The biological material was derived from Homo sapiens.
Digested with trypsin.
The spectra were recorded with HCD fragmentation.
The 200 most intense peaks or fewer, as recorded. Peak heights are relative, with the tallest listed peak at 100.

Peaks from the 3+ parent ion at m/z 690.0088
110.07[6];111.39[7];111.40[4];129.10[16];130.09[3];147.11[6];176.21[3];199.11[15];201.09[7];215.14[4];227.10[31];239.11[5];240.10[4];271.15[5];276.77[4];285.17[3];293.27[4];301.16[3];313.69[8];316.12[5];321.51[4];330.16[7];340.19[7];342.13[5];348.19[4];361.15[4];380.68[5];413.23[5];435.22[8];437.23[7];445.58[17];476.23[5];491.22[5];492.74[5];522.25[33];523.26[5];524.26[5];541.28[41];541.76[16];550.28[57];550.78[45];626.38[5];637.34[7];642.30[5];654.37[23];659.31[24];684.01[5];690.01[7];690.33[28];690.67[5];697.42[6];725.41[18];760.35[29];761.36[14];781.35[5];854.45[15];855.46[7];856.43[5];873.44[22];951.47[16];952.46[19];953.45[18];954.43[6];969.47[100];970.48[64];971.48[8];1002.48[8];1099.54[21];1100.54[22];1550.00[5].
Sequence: [Carbamyl]-LKQQIAEDPELTHSSSNK (probable)
Modified residues: carbamylation on the N-terminus; Precursor mass error: -9.0 ppm; Bonds covered: 9 of 17; Species: Homo sapiens
Ions assigned:
y1 147.11
y3 348.19
y4 435.22
y5 522.25
y6 659.31
y6^2 330.16
y7 760.35
y7^2 380.68
y8 873.44
y8^2 437.23
y9 1002.48
y10 1099.54
y10^2 550.28
y1-NH3 130.09
y9-H2O^2 492.74
y10-NH3^2 541.76
a1 129.10
precursor-H2O^3 684.01
internal PE-CO 199.11
internal AE 201.09
internal LT 215.14
internal PE 227.10
internal TH 239.11
internal AED 316.12
internal PEL 340.19
internal EDP 342.13
immonium H 110.07
y10^2 13C 550.78
y7 13C 761.36
y10 13C 1100.54